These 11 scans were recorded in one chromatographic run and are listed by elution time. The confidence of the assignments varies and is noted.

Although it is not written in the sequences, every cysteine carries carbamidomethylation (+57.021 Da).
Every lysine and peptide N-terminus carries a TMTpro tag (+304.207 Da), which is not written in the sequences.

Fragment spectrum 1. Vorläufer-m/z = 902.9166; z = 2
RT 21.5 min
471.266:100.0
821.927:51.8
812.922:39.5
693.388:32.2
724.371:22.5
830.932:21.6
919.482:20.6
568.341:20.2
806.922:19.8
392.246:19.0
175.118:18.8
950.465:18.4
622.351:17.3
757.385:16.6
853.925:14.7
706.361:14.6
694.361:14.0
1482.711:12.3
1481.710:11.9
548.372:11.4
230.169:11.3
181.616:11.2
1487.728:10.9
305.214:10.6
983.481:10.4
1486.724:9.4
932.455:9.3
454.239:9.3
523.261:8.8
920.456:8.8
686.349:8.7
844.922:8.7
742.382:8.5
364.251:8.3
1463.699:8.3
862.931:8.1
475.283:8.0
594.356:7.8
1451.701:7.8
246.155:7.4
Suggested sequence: SM[Oxidation]FAPEPSS[Phospho]PGAAR (highly likely, 90%); SM[Oxidation]FAPEPS[Phospho]SPGAAR (less likely, 10%)
Modified residues: oxidation on M2 and phosphorylation on S9; Bond coverage: 7 of 13; Termini: one end was not made by the enzyme; Residues whose order the peaks leave open: M2-F3, P5-E6, P7-S9, P10-A12
Fragment assignments (top candidate):
175.118	y1
246.155	y2
471.266	y5
392.246	b1
686.349	b3
757.385	b4
983.481	b6
454.239	y5-NH3
724.371	y8-H3PO4
950.465	y10-H3PO4
475.283	b2-CH4SO
622.351	b3-CH4SO
693.388	b4-CH4SO
919.482	b6-CH4SO
364.251	a1
853.925	precursor-H3PO4++
305.214	cleaved tag

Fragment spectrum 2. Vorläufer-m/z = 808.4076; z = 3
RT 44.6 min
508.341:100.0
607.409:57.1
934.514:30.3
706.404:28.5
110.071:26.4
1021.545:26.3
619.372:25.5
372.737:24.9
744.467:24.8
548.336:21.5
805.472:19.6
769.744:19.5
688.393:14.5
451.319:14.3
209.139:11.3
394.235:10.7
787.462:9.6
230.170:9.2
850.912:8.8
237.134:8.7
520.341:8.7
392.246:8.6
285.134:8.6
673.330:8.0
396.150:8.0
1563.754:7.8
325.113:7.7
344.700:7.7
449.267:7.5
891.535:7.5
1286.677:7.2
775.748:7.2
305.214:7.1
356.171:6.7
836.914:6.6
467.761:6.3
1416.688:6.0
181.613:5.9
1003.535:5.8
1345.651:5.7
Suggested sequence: SGVASVESSS[Phospho]GEAFHVGK (more likely than not, 65%); SGVASVESS[Phospho]SGEAFHVGK (less likely, 25%)
Fragment assignments (top candidate):
451.319	y1
508.341	y2
607.409	y3
744.467	y4
372.737	y4++
891.535	y5
392.246	b1
449.267	b2
548.336	b3
619.372	b4
706.404	b5
805.472	b6
934.514	b7
1021.545	b8
688.393	b5-H2O
787.462	b6-H2O
1003.535	b8-H2O
520.341	a3
775.748	precursor-H3PO4+++
209.139	int. HV-CO
237.134	int. HV
285.134	int. FH
356.171	int. AFH
110.071	imm(H)
305.214	cleaved tag

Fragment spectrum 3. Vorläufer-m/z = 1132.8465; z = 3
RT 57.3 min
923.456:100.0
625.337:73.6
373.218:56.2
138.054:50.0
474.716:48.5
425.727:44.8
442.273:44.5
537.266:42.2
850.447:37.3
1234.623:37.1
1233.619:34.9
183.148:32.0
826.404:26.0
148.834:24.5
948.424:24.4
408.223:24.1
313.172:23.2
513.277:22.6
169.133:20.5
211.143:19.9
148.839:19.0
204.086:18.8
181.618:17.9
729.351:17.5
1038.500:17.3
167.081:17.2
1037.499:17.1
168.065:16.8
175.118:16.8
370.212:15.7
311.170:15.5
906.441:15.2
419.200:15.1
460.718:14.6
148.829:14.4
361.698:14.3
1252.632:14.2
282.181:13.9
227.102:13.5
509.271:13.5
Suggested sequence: HGGS[Phospho]PQPLATT[Phospho]PLSQEPVNPPSEAS[Phospho]PTR (about even, 55%); HGGS[Phospho]PQPLATTPLS[Phospho]QEPVNPPSEAS[Phospho]PTR (less likely, 20%); HGGS[Phospho]PQPLAT[Phospho]TPLSQEPVNPPSEAS[Phospho]PTR (less likely, 15%)
Fragment assignments (top candidate):
175.118	y1
373.218	y3
442.273	b1
948.424	b6
474.716	b6++
513.277	y5-H3PO4
729.351	y7-H3PO4
826.404	y8-H3PO4
923.456	y9-H3PO4
1037.499	y10-H3PO4
1233.619	y12-H3PO4
625.337	b4-H3PO4
313.172	b4-H3PO4++
361.698	b5-H3PO4++
850.447	b6-H3PO4
425.727	b6-H3PO4++
183.148	int. PL-CO
211.143	int. PL
227.102	int. EP
282.181	int. PLA
311.170	int. PVN
408.223	int. PVNP
1038.500	y10-H3PO4 isotope
1234.623	y12-H3PO4 isotope

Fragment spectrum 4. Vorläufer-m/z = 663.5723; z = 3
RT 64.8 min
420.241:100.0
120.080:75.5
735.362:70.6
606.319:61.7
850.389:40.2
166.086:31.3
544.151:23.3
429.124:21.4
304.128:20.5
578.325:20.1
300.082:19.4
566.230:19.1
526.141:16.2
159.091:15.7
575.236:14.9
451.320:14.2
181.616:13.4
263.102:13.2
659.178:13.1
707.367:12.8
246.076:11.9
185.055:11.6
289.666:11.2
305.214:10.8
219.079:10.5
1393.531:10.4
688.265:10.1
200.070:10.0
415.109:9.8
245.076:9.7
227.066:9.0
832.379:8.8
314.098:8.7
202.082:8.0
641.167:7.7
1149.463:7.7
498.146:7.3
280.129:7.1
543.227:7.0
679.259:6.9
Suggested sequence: DWEDDS[Phospho]DEDMSNF (almost certain, 98%)
Modified residues: phosphorylation on S6; Bond coverage: 6 of 12; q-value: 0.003; Termini: one end was not made by the enzyme; Residues whose order the peaks leave open: D5-S11
Fragment assignments:
166.086	y1
280.129	y2
420.241	b1
606.319	b2
735.362	b3
850.389	b4
263.102	y2-NH3
832.379	b4-H2O
1149.463	b7-H3PO4
1393.531	b9-H3PO4
578.325	a2
707.367	a3
202.082	int. SN
219.079	int. MS
227.066	int. ED-H2O
245.076	int. ED
120.080	imm(F)
159.091	imm(W)
305.214	cleaved tag

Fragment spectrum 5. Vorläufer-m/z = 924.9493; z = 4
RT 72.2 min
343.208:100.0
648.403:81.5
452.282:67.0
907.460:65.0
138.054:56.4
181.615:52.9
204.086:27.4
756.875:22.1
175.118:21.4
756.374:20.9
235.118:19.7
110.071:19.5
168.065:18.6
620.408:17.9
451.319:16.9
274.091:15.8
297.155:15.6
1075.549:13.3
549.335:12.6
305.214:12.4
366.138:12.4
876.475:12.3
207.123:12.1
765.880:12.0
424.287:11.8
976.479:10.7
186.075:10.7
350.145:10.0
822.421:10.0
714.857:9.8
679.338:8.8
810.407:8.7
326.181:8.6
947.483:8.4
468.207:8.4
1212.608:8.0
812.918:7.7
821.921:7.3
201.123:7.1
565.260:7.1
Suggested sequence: FPVPHNGSSEATLPAQM[Oxidation]STLHVS[Phospho]PPPSADPAR isolated at M+1 (highly likely, 90%)
Modified residues: oxidation on M17 and phosphorylation on S23; Bond coverage: 7 of 31; Residues whose order the peaks leave open: P4-S23, P25-D29, P30-A31
Fragment assignments:
175.118	y1
343.208	y3
810.407	y8
907.460	y9
452.282	b1
549.335	b2
648.403	b3
326.181	y3-NH3
976.479	y10-H3PO4
1075.549	y11-H3PO4
1212.608	y12-H3PO4
756.374	b12-NH3++
812.918	b13-NH3++
424.287	a1
620.408	a3
207.123	int. PH-CO
235.118	int. PH
297.155	int. PAQ
468.207	int. PPSAD
565.260	int. PPPSAD
110.071	imm(H)
305.214	cleaved tag
756.875	b12-NH3++ isotope

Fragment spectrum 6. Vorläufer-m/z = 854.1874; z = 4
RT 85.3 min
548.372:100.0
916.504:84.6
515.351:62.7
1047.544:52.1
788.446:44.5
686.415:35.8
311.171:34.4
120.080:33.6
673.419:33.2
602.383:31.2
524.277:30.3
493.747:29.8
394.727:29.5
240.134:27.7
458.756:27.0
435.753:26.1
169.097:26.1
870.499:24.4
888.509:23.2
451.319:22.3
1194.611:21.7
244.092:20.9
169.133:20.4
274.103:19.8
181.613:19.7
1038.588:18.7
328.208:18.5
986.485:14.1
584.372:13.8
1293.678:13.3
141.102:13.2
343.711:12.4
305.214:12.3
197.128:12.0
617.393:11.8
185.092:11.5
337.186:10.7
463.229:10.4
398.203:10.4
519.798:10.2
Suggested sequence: PISADQMFVSAPVNSTAPAAPAPSSS[Phospho]PK (highly likely, 85%)
Modified residues: phosphorylation on S26; Bond coverage: 11 of 27; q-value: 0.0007; Residues whose order the peaks leave open: P1-I2, S10-A22, P23-S26
Fragment assignments:
451.319	y1
548.372	y2
986.485	y6
493.747	y6++
515.351	b2
602.383	b3
673.419	b4
788.446	b5
916.504	b6
1047.544	b7
1194.611	b8
1293.678	b9
617.393	y3-H3PO4
888.509	y6-H3PO4
584.372	b3-H2O
141.102	int. AP-CO
169.097	int. AP
169.133	int. PV-CO
185.092	int. PS
197.128	int. PV
240.134	int. APA
244.092	int. DQ
274.103	int. SAD
311.171	int. PVN
337.186	int. PAAP
398.203	int. PVNS
120.080	imm(F)
305.214	cleaved tag

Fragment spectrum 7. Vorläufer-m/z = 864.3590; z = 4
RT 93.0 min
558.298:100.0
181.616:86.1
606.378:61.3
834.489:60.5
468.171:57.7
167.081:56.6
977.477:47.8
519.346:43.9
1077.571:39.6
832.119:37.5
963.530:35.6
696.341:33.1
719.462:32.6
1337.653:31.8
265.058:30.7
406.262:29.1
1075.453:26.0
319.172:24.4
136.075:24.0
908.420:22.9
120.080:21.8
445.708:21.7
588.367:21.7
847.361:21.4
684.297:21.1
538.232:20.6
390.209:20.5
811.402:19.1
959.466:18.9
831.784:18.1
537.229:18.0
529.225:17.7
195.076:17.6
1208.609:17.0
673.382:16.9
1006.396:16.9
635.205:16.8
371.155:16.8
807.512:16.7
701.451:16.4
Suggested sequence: TISIDENMEPS[Phospho]PTGDFYPS[Phospho]PSS[Phospho]PAAGSR (about even, 60%); TISIDENMEPS[Phospho]PTGDFYPS[Phospho]PS[Phospho]SPAAGSR (less likely, 15%); TISIDENMEPSPT[Phospho]GDFYPS[Phospho]PSS[Phospho]PAAGSR (less likely, 10%); TISIDENMEPSPTGDFY[Phospho]PS[Phospho]PSS[Phospho]PAAGSR (less likely, 5%)
Fragment assignments (top candidate):
319.172	y3
390.209	y4
558.298	y6
406.262	b1
519.346	b2
606.378	b3
719.462	b4
834.489	b5
963.530	b6
1077.571	b7
1208.609	b8
1337.653	b9
811.402	y9-H3PO4
1075.453	y11-H3PO4
538.232	y11-H3PO4++
588.367	b3-H2O
701.451	b4-H2O
265.058	int. PS[Phospho]
371.155	int. PTGD
635.205	int. PS[Phospho]PTGD
120.080	imm(F)
136.075	imm(Y)

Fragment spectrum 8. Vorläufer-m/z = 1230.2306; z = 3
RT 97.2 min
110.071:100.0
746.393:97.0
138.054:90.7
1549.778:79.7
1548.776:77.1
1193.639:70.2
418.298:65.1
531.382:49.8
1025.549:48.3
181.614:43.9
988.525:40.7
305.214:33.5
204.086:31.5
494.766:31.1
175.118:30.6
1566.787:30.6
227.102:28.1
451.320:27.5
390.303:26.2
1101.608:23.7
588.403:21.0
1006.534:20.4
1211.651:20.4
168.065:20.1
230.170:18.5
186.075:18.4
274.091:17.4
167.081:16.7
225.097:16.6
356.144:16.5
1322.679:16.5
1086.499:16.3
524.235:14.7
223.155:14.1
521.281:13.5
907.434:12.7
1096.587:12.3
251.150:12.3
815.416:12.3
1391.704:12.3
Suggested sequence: LLGSS[Phospho]EDLSSDSESHLPEEPAPLS[Phospho]PQQAFR isolated at M+1 (about even, 50%); LLGS[Phospho]SEDLSSDSESHLPEEPAPLS[Phospho]PQQAFR isolated at M+1 (about even, 40%)
Fragment assignments (top candidate):
175.118	y1
521.281	y4
746.393	y6
418.298	b1
531.382	b2
588.403	b3
1086.499	b7
815.416	y7-H3PO4
1025.549	y9-H3PO4
1096.587	y10-H3PO4
1193.639	y11-H3PO4
1322.679	y12-H3PO4
1548.776	y14-H3PO4
988.525	b7-H3PO4
1101.608	b8-H3PO4
390.303	a1
223.155	int. HL-CO
225.097	int. SH
227.102	int. PE
251.150	int. HL
356.144	int. PEE
524.235	int. PEEPA
110.071	imm(H)
305.214	cleaved tag
1549.778	y14-H3PO4 isotope

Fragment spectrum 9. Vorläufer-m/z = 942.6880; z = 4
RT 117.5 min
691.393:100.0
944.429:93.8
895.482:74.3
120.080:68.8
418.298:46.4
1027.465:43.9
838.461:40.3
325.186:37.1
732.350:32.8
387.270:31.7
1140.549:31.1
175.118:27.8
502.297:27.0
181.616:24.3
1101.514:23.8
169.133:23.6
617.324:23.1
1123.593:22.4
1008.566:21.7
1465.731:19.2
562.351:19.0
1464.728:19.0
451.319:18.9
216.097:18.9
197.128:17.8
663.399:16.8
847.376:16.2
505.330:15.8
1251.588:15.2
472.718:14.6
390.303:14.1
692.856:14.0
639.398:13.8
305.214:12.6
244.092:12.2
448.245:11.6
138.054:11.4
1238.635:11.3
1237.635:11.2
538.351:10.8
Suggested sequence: ISGEFGLDNFDSQFTNEPVQLT[Phospho]PDDDDIVR (almost certain, 99%)
Modified residues: phosphorylation on T22; Bond coverage: 17 of 29; Termini: one end was not made by the enzyme; Residues whose order the peaks leave open: F10-Q13, F14-T22, I28-V29
Fragment assignments:
175.118	y1
387.270	y3
502.297	y4
617.324	y5
732.350	y6
847.376	y7
944.429	y8
472.718	y8++
1027.465	y17++
418.298	b1
505.330	b2
562.351	b3
691.393	b4
838.461	b5
895.482	b6
1008.566	b7
1123.593	b8
1237.635	b9
1140.549	y10-H3PO4
1464.728	y13-H3PO4
390.303	a1
663.399	a4
169.133	int. PV-CO
197.128	int. PV
216.097	int. SQ
244.092	int. NE
325.186	int. PVQ
120.080	imm(F)
305.214	cleaved tag
1238.635	b9 isotope
1465.731	y13-H3PO4 isotope

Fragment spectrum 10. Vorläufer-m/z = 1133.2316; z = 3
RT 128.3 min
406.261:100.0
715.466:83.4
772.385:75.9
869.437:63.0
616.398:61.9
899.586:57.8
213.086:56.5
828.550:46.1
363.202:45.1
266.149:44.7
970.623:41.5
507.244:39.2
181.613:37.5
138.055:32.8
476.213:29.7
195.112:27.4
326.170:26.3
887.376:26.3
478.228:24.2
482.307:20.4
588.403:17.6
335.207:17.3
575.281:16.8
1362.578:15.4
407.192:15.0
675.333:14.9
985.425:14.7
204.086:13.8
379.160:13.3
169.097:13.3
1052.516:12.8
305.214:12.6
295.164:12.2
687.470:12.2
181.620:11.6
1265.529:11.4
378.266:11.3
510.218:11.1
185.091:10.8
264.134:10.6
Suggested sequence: TPLVLAAPPPDS[Phospho]PPAEDVYDVPPPAPDLY (more likely than not, 80%); TPLVLAAPPPDSPPAEDVY[Phospho]DVPPPAPDLY (less likely, 10%)
Fragment assignments (top candidate):
295.164	y2
507.244	y4
675.333	y6
772.385	y7
869.437	y8
406.261	b1
616.398	b3
715.466	b4
828.550	b5
899.586	b6
970.623	b7
378.266	a1
588.403	a3
687.470	a4
169.097	int. AP
185.091	int. PD-CO
195.112	int. PP
213.086	int. PD
266.149	int. APP
326.170	int. PDL
363.202	int. APPP
407.192	int. PPPD
478.228	int. PPAPD
510.218	int. PPAED
575.281	int. PPPAPD
305.214	cleaved tag

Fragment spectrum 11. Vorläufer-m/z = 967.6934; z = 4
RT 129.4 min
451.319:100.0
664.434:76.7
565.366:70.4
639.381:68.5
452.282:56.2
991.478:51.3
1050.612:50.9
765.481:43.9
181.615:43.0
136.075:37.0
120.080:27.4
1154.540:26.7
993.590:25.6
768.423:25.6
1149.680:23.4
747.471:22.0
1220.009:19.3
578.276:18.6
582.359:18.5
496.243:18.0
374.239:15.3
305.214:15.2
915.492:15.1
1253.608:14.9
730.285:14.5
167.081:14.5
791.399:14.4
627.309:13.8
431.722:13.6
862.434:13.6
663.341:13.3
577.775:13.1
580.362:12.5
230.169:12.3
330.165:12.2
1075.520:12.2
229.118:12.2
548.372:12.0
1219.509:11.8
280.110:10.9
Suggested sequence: FIVTLDGVPS[Phospho]PPGYMSDQEEDMCFEGMK (more likely than not, 80%); FIVTLDGVPSPPGYMS[Phospho]DQEEDMCFEGMK (less likely, 10%)
Fragment assignments (top candidate):
451.319	y1
582.359	y2
639.381	y3
768.423	y4
915.492	y5
1075.520	y6
452.282	b1
565.366	b2
664.434	b3
765.481	b4
993.590	b6
1050.612	b7
1149.680	b8
1219.509	y18-NH3++
747.471	b4-H2O
229.118	int. LD
330.165	int. TLD
120.080	imm(F)
136.075	imm(Y)
305.214	cleaved tag
1220.009	y18-NH3++ isotope

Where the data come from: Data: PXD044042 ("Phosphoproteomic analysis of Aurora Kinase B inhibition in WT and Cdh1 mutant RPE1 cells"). Biological source: Homo sapiens. Sample conditions: strain: RPE1; material: cells; tmt mix: wild type and Cdh1 mutant, barasertib and untreated. enzyme=trypsin. Instrument: Orbitrap Eclipse; fragmentation: HCD.